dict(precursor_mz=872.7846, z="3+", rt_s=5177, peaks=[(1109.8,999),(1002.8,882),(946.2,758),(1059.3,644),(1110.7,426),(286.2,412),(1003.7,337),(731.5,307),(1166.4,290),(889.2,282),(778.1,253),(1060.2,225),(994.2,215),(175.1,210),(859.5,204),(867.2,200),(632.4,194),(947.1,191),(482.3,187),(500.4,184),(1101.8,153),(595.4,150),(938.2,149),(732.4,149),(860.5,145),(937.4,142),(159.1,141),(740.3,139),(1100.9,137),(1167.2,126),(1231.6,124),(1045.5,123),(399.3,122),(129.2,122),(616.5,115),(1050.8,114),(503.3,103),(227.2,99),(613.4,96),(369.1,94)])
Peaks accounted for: 175.1 = y1; 503.3 = y4; 632.4 = y5; 731.5 = y6; 859.5 = y7; 1045.5 = y8; 1231.6 = y9; 616.5 = y9++; 889.2 = y14++; 946.2 = y15++; 1002.8 = y16++; 1059.3 = y17++; 1109.8 = y18++; 740.3 = y18+++; 1166.4 = y19++; 286.2 = b3; 399.3 = b4; 500.4 = b5; 613.4 = b6; 482.3 = b5-H2O; 595.4 = b6-H2O; 778.1 = y19+++ or b14-NH3++; 867.2 = p-H2O+++; 159.1 = W immonium; 732.4 = y6 iso1; 860.5 = y7 iso1
Rank 1: GDILTLLNSTNKDWWKVEVNDR
Est. probability: 99%
Calculated mass: 2615.3344 Da
Precursor error: -0.9 ppm
Share of listed intensity explained: 75%
Backbone bonds with an ion: 13 of 21
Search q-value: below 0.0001
Source protein: Spectrin alpha chain, non-erythrocytic 1 (Sptan1, P16546)
Location: 991-1012
Neutral mass: 2615.332 Da

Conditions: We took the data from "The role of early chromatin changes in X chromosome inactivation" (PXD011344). Material from Mus musculus was analysed. Sample conditions: strain: TX1072 female embryonic stem cell line or derived clone; material: embryonic stem cell nuclear extract; extract: anti-FLAG immunoprecipitation, on-bead digest. Digestion protease: trypsin. Mass spectrometer: Orbitrap Fusion. Fragmentation method: HCD. Fragment tolerance: 0.5 m/z.